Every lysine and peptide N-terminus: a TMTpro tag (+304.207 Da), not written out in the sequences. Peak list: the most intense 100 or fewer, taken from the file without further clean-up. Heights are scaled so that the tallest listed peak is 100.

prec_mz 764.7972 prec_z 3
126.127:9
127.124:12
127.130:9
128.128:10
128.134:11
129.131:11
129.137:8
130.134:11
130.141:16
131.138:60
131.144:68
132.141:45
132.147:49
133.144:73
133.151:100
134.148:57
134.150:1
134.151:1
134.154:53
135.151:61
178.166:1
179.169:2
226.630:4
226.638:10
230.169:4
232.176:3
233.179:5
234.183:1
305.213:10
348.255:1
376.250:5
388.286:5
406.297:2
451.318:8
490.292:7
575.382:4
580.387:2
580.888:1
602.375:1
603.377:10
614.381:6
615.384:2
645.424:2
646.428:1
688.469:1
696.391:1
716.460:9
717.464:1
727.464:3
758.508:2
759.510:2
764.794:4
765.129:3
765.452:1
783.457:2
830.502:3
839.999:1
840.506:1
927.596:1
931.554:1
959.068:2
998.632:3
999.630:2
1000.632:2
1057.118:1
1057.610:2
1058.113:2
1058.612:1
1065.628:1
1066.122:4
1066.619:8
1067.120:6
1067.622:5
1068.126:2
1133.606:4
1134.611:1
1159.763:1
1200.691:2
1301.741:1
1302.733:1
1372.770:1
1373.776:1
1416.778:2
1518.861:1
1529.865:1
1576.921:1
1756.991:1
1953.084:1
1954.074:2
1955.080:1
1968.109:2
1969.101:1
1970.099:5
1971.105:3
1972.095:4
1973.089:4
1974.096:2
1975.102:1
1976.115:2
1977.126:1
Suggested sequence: ANLINTSDKLYK
Probability: 99%
Monoisotopic mass: 2291.3671 Da
Precursor mass error: +1.2 ppm
Intensity explained: 86%
Bonds covered: 10 of 11
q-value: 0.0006
Protein match: Nebulin (Neb, A0A571BF58)
Residues: 2500-2511
Species: Mus musculus
Neutral mass: 2291.370 Da
Matched peaks: 126.127 -> reporter ion; 127.124 -> reporter ion; 127.130 -> reporter ion; 128.128 -> reporter ion; 128.134 -> reporter ion; 129.131 -> reporter ion; 129.137 -> reporter ion; 130.134 -> reporter ion; 130.141 -> reporter ion; 131.138 -> reporter ion; 131.144 -> reporter ion; 132.141 -> reporter ion; 132.147 -> reporter ion; 133.144 -> reporter ion; 133.151 -> reporter ion; 134.148 -> reporter ion; 134.150 -> reporter ion; 134.151 -> reporter ion; 134.154 -> reporter ion; 135.151 -> reporter ion; 305.213 -> cleaved tag; 348.255 -> a1; 376.250 -> b1; 451.318 -> y1; 490.292 -> b2; 575.382 -> a3; 580.387 -> y4(2+); 580.888 -> y4(2+) 13C; 603.377 -> b3; 614.381 -> y2; 615.384 -> y2 13C; 688.469 -> a4; 716.460 -> b4; 717.464 -> b4 13C; 727.464 -> y3; 764.794 -> parent(3+); 765.129 -> parent(3+) 13C; 783.457 -> b9(2+); 830.502 -> b5; 839.999 -> b10(2+); 840.506 -> b10(2+) 13C; 931.554 -> b6; 959.068 -> y11(2+); 1133.606 -> b8; 1134.611 -> b8 13C; 1159.763 -> y4; 1576.921 -> y8

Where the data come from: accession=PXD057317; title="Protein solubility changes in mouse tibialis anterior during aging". Species: Mus musculus. Sample details: material: tibialis anterior muscle; fraction: 30. The proteins had been digested by trypsin. Instrument used: Orbitrap Exploris 480. Fragmentation used: HCD.